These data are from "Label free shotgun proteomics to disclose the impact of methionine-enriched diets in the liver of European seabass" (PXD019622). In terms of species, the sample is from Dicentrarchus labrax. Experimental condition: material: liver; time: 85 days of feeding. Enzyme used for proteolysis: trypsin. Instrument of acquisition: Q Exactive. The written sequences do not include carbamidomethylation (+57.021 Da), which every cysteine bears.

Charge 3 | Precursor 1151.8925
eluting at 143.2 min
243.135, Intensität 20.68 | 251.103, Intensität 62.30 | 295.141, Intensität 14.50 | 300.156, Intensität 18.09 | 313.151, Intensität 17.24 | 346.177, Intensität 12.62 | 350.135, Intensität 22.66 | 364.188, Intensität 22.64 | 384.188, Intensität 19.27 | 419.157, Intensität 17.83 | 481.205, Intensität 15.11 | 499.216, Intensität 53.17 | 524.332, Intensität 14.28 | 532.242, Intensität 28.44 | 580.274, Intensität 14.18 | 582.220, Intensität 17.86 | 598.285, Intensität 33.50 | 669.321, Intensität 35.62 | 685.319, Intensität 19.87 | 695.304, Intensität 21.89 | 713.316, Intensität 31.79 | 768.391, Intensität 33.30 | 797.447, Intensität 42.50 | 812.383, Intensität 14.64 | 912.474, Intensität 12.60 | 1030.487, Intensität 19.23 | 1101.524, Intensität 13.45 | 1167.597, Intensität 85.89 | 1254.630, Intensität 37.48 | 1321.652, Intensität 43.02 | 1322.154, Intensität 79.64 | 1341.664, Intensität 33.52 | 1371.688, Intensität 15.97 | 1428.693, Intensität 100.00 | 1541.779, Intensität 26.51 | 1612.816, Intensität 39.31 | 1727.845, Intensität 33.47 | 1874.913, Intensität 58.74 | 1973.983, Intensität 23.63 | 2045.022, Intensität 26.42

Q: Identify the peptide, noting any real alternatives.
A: SYIEGYVPSQADVAVFDAISSSPSADLCHVLR
Est. probability: 99%

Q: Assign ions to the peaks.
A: 243.14 = int. IE; 251.10 = b2; 295.14 = int. PSQ-H2O; 300.16 = int. IEG; 313.15 = int. PSQ; 346.18 = b3-H2O; 350.14 = int. EGY; 364.19 = b3; 384.19 = int. PSQA; 499.22 = int. PSQAD; 524.33 = y4; 532.24 = b5-H2O; 598.29 = int. PSQADV; 685.32 = a6; 695.30 = b6-H2O; 713.32 = b6; 797.45 = y6; 812.38 = b7; 912.47 = y7; 1167.60 = y10; 1254.63 = y11; 1321.65 = y25++; 1322.15 = y25++ iso1; 1341.66 = y12; 1428.69 = y13; 1541.78 = y14; 1612.82 = y15; 1727.85 = y16; 1874.91 = y17; 1973.98 = y18; 2045.02 = y19

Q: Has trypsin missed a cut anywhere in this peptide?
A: There are none.

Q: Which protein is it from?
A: Elongation factor 1-beta (A0A8P4K9Q3), residues 23 to 54.